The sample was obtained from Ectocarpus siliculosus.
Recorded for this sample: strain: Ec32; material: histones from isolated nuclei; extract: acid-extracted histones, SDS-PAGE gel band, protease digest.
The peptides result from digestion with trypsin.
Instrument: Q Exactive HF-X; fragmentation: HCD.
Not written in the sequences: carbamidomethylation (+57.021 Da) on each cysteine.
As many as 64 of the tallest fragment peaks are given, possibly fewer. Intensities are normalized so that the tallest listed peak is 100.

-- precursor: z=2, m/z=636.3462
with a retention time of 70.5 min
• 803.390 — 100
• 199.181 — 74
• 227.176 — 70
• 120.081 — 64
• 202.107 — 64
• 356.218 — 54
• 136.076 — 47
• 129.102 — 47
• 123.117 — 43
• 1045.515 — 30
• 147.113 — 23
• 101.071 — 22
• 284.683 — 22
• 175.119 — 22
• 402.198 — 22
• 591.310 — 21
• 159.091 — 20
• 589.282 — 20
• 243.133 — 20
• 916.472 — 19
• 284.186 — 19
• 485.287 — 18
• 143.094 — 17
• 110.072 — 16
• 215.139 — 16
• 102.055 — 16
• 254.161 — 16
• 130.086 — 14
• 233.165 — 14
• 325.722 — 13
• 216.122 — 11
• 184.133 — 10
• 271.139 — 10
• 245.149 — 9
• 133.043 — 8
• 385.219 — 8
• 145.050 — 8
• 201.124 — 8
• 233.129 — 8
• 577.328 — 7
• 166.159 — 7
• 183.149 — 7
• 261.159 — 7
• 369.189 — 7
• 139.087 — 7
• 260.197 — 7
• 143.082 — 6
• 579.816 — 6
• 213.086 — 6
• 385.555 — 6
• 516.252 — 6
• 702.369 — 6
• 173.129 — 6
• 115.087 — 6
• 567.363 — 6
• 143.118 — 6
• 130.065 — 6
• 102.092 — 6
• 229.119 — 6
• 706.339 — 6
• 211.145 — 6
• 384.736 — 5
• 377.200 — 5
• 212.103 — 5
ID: LLELPDLSSER (confidence 99%)
Calculated mass: 1270.6769 Da | Explained intensity: 36% | From protein: Coatomer subunit alpha (CPC23, D8LL95) | Position in protein: 1155-1165 | Organism: Ectocarpus siliculosus | Neutral mass: 1270.678 Da
Fragment ions:
175.119 y1
591.310 y5
706.339 y6
803.390 y7
402.198 y7^2
916.472 y8
1045.515 y9
227.176 b2
356.218 b3
199.181 a2
102.055 E immonium